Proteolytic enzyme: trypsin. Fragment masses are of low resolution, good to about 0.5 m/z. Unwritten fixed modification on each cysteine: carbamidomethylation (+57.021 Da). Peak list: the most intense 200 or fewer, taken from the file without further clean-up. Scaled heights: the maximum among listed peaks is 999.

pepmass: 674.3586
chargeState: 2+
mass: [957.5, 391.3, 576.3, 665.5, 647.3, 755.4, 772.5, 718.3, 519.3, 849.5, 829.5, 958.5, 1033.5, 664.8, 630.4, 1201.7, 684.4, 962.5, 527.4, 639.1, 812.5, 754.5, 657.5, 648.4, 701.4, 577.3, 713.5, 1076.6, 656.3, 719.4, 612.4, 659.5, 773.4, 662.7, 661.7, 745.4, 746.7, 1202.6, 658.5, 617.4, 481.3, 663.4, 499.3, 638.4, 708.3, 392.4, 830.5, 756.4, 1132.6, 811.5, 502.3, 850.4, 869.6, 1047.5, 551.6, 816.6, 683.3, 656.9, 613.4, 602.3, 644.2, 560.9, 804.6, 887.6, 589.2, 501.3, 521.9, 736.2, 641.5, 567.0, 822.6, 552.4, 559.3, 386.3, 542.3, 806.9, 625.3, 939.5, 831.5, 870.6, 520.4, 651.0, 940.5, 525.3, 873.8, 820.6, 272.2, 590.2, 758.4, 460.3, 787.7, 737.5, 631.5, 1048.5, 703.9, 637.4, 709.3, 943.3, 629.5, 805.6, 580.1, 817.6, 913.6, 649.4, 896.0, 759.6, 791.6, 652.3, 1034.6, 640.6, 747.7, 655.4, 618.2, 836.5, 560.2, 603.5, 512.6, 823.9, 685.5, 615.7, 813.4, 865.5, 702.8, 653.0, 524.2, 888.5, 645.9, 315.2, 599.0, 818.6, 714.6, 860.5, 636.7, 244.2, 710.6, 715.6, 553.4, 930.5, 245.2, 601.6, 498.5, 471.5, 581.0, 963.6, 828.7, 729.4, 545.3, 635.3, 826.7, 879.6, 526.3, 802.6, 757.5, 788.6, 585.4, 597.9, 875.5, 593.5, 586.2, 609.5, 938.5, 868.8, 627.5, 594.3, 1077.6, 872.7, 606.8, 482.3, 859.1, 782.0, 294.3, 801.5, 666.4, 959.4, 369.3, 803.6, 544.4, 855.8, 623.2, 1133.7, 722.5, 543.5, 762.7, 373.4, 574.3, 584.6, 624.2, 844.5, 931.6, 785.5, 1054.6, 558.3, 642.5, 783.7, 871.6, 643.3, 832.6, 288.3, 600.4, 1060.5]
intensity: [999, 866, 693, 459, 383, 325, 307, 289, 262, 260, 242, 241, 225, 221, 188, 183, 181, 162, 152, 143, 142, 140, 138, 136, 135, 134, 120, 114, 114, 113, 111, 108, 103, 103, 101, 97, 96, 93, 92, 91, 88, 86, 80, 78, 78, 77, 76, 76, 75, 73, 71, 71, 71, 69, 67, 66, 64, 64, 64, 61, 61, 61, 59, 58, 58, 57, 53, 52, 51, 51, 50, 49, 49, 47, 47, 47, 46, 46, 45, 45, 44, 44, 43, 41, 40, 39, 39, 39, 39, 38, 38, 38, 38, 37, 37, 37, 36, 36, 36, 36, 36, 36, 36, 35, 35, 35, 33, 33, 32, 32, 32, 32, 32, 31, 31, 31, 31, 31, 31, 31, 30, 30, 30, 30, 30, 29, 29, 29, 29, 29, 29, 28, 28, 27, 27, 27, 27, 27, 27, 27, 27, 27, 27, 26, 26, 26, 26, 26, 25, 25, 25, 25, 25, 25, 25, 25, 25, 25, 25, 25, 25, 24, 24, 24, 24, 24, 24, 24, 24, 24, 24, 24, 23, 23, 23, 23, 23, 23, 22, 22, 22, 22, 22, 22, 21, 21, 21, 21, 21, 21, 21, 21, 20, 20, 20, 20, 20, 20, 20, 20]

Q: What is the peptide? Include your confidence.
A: NTVALMAAGQPFK
Match confidence: 99%
Other candidates: none

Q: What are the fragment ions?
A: 294.3 y2+; 315.2 b3+; 391.3 y3+; 392.4 y3+ isotope; 481.3 b5-H2O+; 499.3 b5+; 519.3 y4+; 520.4 y4+ isotope; 576.3 y5+; 577.3 y5+ isotope; 612.4 b6-H2O+; 617.4 y12++; 630.4 b6+; 631.5 b6+ isotope; 647.3 y6+; 648.4 y6+ isotope; 665.5 parent-H2O++; 684.4 b7-NH3+; 685.5 b7-NH3+ isotope; 701.4 b7+; 718.3 y7+; 719.4 y7+ isotope; 754.5 b8-H2O+; 755.4 b8-NH3+; 756.4 b8-NH3+ isotope; 772.5 b8+; 773.4 b8+ isotope; 812.5 b9-NH3+; 813.4 b9-NH3+ isotope; 829.5 b9+; 830.5 b9+ isotope; 849.5 y8+; 850.4 y8+ isotope; 939.5 b10-H2O+; 957.5 b10+; 958.5 b10+ isotope; 962.5 y9+; 963.6 y9+ isotope; 1033.5 y10+; 1034.6 y10+ isotope; 1054.6 b11+; 1132.6 y11+; 1133.7 y11+ isotope; 1201.7 b12+; 1202.6 b12+ isotope

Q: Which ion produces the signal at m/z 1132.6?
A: m/z 1132.6 represents y11+, namely the last 11 residues (VALMAAGQPFK), charge 1+.

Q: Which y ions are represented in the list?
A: y2, y3, y4, y5, y6, y7, y8, y9, y10, y11 and y12.

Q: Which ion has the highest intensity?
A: m/z 957.5 is assigned as b10+, that is, the first 10 residues (NTVALMAAGQ), charge 1+.